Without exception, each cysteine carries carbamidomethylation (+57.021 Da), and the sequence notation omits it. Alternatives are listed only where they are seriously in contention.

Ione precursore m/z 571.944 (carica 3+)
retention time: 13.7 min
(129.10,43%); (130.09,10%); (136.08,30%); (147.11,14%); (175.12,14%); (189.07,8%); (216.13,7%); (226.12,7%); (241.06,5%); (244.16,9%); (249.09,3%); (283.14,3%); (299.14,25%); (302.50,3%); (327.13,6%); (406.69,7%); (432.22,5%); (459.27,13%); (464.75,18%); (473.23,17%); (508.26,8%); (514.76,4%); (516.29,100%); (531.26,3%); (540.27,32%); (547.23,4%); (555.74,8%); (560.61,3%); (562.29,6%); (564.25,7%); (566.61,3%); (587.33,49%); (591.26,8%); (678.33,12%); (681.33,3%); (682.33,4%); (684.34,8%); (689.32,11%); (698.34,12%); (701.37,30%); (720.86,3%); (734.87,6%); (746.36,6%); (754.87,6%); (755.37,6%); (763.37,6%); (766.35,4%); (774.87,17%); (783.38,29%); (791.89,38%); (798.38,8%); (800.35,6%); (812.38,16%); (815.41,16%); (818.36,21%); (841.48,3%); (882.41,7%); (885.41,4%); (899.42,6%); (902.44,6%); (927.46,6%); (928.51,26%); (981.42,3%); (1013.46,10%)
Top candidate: MGQRPQNSNNAGGNLR, 99%
Modified residues: none
Molecular formula: C66H112N28O24S
Calculated monoisotopic mass: 1712.8125 Da
From protein: RNA helicase (100119520, A0A7M7QJ42)
Taxon: Nasonia vitripennis
Measured neutral mass: 1712.810 Da
Residues whose order the peaks leave open: Q3-R4, P5-Q6, G13-L15
Annotation: {"y1+": 175.12, "y4+": 459.27, "y5+": 516.29, "y6+": 587.33, "y7+": 701.37, "y8+": 815.41, "y9+": 902.44, "y14++": 763.37, "y15++": 791.89, "b2+": 189.07, "b4+": 473.23, "b6+": 698.34, "b7+": 812.38, "b7++": 406.69, "b8+": 899.42, "b9+": 1013.46, "b10++": 564.25, "y7-NH3+": 684.34, "y8-NH3+": 798.38, "y9-NH3+": 885.41, "y14-NH3++": 754.87, "y15-NH3++": 783.38, "b8-NH3+": 882.41, "b10-NH3++": 555.74, "b11-NH3++": 591.26, "int. PQ": 226.12, "y14-NH3++ isotope": 755.37}
Probable second peptide in the scan: YYEGAEGNNK/2 at m/z 572.75, with y1+ 147.11, b2+ 327.13, y4+ 432.22, y7+ 689.32, y8+ 818.36, y9+ 981.42

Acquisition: The origin of the sample is Nasonia vitripennis. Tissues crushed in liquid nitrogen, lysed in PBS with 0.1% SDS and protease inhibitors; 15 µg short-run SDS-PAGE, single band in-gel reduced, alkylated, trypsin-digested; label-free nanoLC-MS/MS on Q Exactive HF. For digestion, trypsin was used. Acquisition instrument: Q Exactive HF.